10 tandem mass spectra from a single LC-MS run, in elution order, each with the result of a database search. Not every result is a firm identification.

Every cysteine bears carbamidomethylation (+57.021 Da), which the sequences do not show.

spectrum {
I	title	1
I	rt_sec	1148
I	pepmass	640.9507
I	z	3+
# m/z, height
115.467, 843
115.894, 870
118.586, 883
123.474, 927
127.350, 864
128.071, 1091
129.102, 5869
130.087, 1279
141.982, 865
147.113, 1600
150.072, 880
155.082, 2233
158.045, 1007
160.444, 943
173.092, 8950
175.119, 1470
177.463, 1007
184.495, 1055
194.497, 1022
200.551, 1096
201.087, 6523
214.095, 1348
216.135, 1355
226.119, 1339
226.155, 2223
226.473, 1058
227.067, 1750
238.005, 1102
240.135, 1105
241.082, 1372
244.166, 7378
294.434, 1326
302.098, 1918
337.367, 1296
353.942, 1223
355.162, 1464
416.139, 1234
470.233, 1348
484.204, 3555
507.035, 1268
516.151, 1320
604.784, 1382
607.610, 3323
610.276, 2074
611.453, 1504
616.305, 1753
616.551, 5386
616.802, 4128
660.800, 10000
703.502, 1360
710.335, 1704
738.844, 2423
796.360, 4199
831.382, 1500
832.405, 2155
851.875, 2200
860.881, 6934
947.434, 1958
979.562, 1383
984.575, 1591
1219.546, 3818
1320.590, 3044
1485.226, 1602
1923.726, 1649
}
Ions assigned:
m/z 129.102: y1-H2O
m/z 130.087: y1-NH3
m/z 147.113: y1
m/z 173.092: a2
m/z 201.087: b2
m/z 216.135: SK internal
m/z 226.155: y2-H2O
m/z 244.166: y2
m/z 302.098: EDG internal
m/z 610.276: y11²⁺
m/z 660.800: y12²⁺
m/z 710.335: y13²⁺
m/z 738.844: y14²⁺
m/z 796.360: y15²⁺
m/z 832.405: y7
m/z 851.875: y16-H2O²⁺
m/z 860.881: y16²⁺
m/z 947.434: y8
m/z 1219.546: y11
m/z 1320.590: y12
Proposed sequence: AEEDGVTGSQDEEDSKPK
Conf.: almost certain, 99%
Mods: none
Formula: C76H121N21O37
Mass error: +3.7 ppm
Termini: one end was not made by the enzyme

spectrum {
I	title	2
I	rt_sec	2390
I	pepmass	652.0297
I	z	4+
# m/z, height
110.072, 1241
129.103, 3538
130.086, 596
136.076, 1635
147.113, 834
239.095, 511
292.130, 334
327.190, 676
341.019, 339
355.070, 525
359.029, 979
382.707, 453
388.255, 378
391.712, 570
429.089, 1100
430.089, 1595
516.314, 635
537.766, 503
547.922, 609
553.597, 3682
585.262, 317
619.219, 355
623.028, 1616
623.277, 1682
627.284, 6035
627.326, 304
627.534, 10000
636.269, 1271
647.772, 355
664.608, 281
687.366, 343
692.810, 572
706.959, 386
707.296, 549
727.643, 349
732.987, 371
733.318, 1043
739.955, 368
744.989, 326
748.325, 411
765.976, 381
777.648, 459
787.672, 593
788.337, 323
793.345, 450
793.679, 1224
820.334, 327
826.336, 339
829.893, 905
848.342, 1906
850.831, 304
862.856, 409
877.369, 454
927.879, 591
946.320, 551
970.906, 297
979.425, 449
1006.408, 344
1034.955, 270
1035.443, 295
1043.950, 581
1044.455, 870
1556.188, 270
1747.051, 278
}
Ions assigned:
m/z 110.072: imm H
m/z 129.103: y1-H2O
m/z 130.086: y1-NH3
m/z 136.076: imm Y
m/z 147.113: y1
m/z 327.190: y5²⁺
m/z 382.707: y6-H2O²⁺
m/z 388.255: y3
m/z 391.712: y6²⁺
m/z 516.314: y4
m/z 537.766: y8²⁺
m/z 553.597: y13³⁺
m/z 585.262: PERSD internal
m/z 627.284: precursor-H3PO4⁴⁺
m/z 627.534: precursor-H3PO4⁴⁺ M+1
m/z 733.318: b6-H3PO4
m/z 748.325: PERSDY internal
m/z 829.893: y13²⁺
m/z 848.342: b7-H3PO4
m/z 862.856: b14-H3PO4²⁺
m/z 946.320: b7
m/z 970.906: y15²⁺
m/z 979.425: y16-H3PO4²⁺
m/z 1043.950: y17-H3PO4²⁺
m/z 1044.455: y17-H3PO4²⁺ M+1
Proposed sequence: KYQEDS(ph)DPERSDYEEHQLQK picked at isotope +1
Conf.: almost certain, 99%
Mods: phosphorylation on S6
Formula: C106H159N30O45P

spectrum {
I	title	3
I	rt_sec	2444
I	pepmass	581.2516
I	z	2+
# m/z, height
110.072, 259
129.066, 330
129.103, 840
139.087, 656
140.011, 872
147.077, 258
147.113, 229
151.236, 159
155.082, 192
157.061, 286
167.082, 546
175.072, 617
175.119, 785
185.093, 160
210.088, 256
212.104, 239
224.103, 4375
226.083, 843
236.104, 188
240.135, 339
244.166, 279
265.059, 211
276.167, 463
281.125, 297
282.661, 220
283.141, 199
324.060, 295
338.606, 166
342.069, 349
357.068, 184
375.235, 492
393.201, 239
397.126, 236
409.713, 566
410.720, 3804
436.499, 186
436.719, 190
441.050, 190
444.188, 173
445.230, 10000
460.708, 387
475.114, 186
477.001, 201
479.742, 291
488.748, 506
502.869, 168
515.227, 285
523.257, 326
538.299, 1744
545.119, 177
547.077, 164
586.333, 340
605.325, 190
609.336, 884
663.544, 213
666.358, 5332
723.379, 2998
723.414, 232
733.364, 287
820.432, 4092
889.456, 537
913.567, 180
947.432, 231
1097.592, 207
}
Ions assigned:
m/z 129.066: GA internal
m/z 147.077: a2
m/z 155.082: PG internal
m/z 157.061: b2-H2O
m/z 175.072: b2
m/z 175.119: y1
m/z 212.104: PGG internal
m/z 265.059: S(ph)P internal
m/z 276.167: y2
m/z 283.141: PGGA internal
m/z 324.060: b3-H2O
m/z 342.069: b3
m/z 375.235: y3
m/z 410.720: y8²⁺
m/z 445.230: y9-H3PO4²⁺
m/z 488.748: y10-H3PO4²⁺
m/z 538.299: y4
m/z 609.336: y5
m/z 666.358: y6
m/z 723.379: y7
m/z 820.432: y8
m/z 889.456: y9-H3PO4
Proposed sequence: SSS(ph)PGGAYVTR
Conf.: almost certain, 99%
Mods: phosphorylation on S3
Formula: C45H73N14O20P
Mass error: +2.0 ppm
Termini: one end was not made by the enzyme

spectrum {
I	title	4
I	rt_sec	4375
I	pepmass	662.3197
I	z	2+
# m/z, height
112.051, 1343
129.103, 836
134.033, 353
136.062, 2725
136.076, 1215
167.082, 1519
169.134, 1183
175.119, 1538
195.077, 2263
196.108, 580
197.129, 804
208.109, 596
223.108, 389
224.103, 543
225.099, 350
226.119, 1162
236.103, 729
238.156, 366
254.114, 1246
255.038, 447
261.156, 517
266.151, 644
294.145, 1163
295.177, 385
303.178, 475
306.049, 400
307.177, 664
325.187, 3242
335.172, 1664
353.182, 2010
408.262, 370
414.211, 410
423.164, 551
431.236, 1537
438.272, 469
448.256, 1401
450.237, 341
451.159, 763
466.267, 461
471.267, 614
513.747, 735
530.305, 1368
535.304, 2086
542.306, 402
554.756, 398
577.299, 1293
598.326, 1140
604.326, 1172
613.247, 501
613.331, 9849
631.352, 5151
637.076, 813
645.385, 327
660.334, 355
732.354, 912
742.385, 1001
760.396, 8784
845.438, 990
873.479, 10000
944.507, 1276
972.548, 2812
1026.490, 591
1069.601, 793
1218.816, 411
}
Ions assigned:
m/z 169.134: PV-CO internal
m/z 175.119: y1
m/z 197.129: PV internal
m/z 254.114: b3-H3PO4
m/z 255.038: b2
m/z 303.178: y2
m/z 307.177: y5-H2O²⁺
m/z 353.182: b4-H3PO4
m/z 414.211: y3-NH3
m/z 423.164: a4
m/z 431.236: y3
m/z 451.159: b4
m/z 466.267: b5-H3PO4
m/z 530.305: y4
m/z 535.304: y9²⁺
m/z 613.331: precursor-H3PO4²⁺
m/z 631.352: y5
m/z 742.385: y6-H2O
m/z 760.396: y6
m/z 873.479: y7
m/z 972.548: y8
m/z 1069.601: y9
Proposed sequence: SS(ph)PVLETVQQR
Conf.: highly likely, 90%
Competing matches: S(ph)SPVLETVQQR, less likely, 10%
The site of the modification is ambiguous.
Mods: phosphorylation on S2
Formula: C52H91N16O22P
Mass error: +1.3 ppm
Termini: one end was not made by the enzyme

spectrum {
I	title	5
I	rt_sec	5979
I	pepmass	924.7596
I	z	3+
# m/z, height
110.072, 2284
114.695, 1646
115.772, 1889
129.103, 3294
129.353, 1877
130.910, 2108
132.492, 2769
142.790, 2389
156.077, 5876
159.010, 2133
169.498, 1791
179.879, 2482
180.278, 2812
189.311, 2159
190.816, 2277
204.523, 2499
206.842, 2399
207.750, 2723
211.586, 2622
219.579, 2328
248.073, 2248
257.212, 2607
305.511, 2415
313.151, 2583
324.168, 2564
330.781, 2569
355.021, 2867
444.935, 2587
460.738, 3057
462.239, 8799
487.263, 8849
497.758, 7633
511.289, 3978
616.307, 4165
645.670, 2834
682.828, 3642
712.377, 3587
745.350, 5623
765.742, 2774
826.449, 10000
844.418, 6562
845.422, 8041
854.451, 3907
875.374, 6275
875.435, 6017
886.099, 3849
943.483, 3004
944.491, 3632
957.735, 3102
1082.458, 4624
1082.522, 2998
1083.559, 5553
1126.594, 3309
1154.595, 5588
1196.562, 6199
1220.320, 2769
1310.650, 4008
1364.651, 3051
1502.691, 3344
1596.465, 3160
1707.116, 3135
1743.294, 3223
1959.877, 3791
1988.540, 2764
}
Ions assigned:
m/z 110.072: imm H
m/z 156.077: y1
m/z 462.239: b11-H2O²⁺
m/z 497.758: b12-H2O²⁺
m/z 511.289: y4
m/z 682.828: y14²⁺
m/z 712.377: b8
m/z 854.451: b10
m/z 1082.522: y10
m/z 1083.559: b13
m/z 1126.594: a14
m/z 1154.595: b14
m/z 1196.562: y12
m/z 1310.650: b16-H3PO4
m/z 1364.651: y14
Proposed sequence: RPAASSAAAASAAASS(ph)PAGGGGEAQELLEH
Conf.: more likely than not, 70%
Competing matches: RPAASSAAAASAAAS(ph)SPAGGGGEAQELLEH, less likely, 15%; anything else, less likely, 15%
The site of the modification is ambiguous.

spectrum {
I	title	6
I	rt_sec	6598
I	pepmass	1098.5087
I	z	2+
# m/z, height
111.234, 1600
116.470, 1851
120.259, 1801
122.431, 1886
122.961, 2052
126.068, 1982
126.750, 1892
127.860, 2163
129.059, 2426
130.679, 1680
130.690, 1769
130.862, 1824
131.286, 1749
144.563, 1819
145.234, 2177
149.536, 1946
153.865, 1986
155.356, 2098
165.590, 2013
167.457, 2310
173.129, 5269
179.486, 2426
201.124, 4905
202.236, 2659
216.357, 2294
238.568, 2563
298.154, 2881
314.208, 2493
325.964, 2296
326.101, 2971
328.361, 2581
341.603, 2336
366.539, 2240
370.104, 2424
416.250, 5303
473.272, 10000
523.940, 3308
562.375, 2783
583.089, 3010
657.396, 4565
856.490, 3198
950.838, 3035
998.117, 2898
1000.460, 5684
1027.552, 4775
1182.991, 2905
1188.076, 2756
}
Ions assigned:
m/z 173.129: a2
m/z 201.124: b2
m/z 314.208: b3
m/z 416.250: y4
m/z 473.272: y5
m/z 657.396: y7
m/z 856.490: y9
m/z 1027.552: y11
Proposed sequence: TVLASET(ph)EEEGNAQALGPTAK
Conf.: about even, 45%
Competing matches: TVLAS(ph)ETEEEGNAQALGPTAK, about even, 40%
The site of the modification is ambiguous.

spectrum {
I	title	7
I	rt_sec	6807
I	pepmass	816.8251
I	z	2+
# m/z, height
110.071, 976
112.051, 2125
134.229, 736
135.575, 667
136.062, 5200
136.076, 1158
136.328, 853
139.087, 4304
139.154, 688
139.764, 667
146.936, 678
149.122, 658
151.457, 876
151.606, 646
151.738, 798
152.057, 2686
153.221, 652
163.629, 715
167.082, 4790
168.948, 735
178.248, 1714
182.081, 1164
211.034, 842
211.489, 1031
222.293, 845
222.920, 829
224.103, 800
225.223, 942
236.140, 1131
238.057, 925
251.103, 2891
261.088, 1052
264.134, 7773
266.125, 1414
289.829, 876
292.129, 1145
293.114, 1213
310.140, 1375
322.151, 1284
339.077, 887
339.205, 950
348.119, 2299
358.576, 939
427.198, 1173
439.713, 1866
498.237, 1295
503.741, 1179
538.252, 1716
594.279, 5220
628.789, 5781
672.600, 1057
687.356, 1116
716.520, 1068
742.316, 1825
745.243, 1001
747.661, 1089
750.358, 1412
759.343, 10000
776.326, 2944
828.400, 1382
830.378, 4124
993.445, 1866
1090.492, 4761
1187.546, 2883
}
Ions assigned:
m/z 110.071: imm H
m/z 136.076: imm Y
m/z 182.081: y1
m/z 251.103: a2
m/z 261.088: b2-H2O
m/z 266.125: HQ internal
m/z 292.129: y2-H2O
m/z 293.114: y2-NH3
m/z 310.140: y2
m/z 322.151: PSH internal
m/z 348.119: b3-H3PO4
m/z 594.279: y10²⁺
m/z 628.789: y11-H3PO4²⁺
m/z 742.316: y6-NH3
m/z 759.343: y6
m/z 776.326: b7-H3PO4
m/z 830.378: y7
m/z 993.445: y8
m/z 1090.492: y9
m/z 1187.546: y10
Proposed sequence: DYS(ph)PPYAPSHQQY
Conf.: almost certain, 99%
Mods: phosphorylation on S3
Formula: C71H94N17O26P
Mass error: +3.9 ppm
Termini: one end was not made by the enzyme

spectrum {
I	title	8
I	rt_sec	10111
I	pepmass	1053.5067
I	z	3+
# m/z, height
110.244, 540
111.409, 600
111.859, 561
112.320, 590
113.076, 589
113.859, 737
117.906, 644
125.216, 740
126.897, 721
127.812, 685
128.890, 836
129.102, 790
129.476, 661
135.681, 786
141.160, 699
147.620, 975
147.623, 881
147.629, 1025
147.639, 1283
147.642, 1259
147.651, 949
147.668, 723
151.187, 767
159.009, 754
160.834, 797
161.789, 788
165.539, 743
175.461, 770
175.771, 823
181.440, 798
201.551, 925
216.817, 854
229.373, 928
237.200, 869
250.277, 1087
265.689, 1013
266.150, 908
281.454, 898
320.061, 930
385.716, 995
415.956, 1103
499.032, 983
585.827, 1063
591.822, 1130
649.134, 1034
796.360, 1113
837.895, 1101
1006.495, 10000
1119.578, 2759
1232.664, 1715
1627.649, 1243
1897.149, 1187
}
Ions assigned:
m/z 796.360: y7
m/z 1006.495: y9
m/z 1119.578: y10
m/z 1232.664: y11
Proposed sequence: SKAPGS(ph)PVSSLSADQASSSTLLPLNSGEFSR picked at isotope +1
Conf.: less likely, 25%
Competing matches: S(ph)KAPGSPVSSLSADQASSSTLLPLNSGEFSR picked at isotope +1, less likely, 15%; anything else, about even, 60%
The site of the modification is ambiguous.

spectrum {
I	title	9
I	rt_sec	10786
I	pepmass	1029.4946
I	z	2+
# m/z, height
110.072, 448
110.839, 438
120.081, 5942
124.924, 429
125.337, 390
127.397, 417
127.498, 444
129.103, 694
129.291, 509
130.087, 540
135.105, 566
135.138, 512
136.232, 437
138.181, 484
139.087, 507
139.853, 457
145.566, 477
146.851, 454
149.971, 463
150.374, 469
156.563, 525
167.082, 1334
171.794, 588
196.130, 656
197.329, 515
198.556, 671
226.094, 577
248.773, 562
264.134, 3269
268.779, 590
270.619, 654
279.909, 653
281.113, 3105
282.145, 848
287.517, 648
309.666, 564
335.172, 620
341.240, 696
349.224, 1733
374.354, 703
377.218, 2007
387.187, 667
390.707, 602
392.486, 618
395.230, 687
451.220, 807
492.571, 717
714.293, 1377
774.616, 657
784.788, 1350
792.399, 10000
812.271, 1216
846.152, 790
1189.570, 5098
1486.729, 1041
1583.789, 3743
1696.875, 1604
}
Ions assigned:
m/z 167.082: b2-H3PO4
m/z 264.134: b3-H3PO4
m/z 282.145: PPS internal
m/z 377.218: b4-H3PO4
m/z 395.230: LPPS internal
m/z 792.399: y15²⁺
m/z 1189.570: y11
m/z 1486.729: y14
m/z 1583.789: y15
m/z 1696.875: y16
Proposed sequence: S(ph)PPLPPSLPLTGTAEEESR
Conf.: highly likely, 90%
Mods: phosphorylation on S1
Formula: C86H141N22O34P
Mass error: +1.4 ppm
Termini: one end was not made by the enzyme

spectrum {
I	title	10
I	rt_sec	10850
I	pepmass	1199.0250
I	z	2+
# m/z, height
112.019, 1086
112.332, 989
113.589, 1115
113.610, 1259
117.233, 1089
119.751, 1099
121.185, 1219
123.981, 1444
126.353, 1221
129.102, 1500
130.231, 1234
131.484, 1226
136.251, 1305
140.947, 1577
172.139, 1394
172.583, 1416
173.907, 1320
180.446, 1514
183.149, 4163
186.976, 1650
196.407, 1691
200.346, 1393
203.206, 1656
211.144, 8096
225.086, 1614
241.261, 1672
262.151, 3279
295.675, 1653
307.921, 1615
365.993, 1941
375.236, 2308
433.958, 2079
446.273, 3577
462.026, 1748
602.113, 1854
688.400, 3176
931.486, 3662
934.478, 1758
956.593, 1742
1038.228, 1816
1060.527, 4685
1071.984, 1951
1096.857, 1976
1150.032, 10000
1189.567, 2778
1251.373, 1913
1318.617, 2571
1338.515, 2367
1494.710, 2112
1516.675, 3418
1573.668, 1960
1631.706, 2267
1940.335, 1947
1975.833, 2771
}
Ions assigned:
m/z 183.149: a2
m/z 211.144: b2
m/z 262.151: y2
m/z 375.236: y3
m/z 446.273: y4
m/z 688.400: y6
m/z 931.486: y8
m/z 1060.527: y9
m/z 1150.032: precursor-H3PO4²⁺
m/z 1189.567: y10
m/z 1318.617: y11
m/z 1516.675: y13-H3PO4
m/z 1631.706: y14-H3PO4
m/z 1975.833: y17-H3PO4
Proposed sequence: PLLSQEDS(ph)EEEENELEALSR
Conf.: almost certain, 98%
Mods: phosphorylation on S8
Formula: C95H154N25O45P
Mass error: +3.6 ppm

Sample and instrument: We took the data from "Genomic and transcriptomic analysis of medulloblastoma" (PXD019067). The sample was obtained from Mus musculus. The study asks how loss of the nuclear-envelope phosphatase CTDNEP1 drives MYC-amplified medulloblastoma. Label-free phosphoproteomics compared primary cerebellar neural progenitor cells from Ctdnep1 conditional knockout mice with control mice to find candidate CTDNEP1 substrates. The sample: material: cerebellar neural progenitor cells (primary culture); extract: phosphopeptides. Digest: trypsin. The data come from LTQ Orbitrap Elite.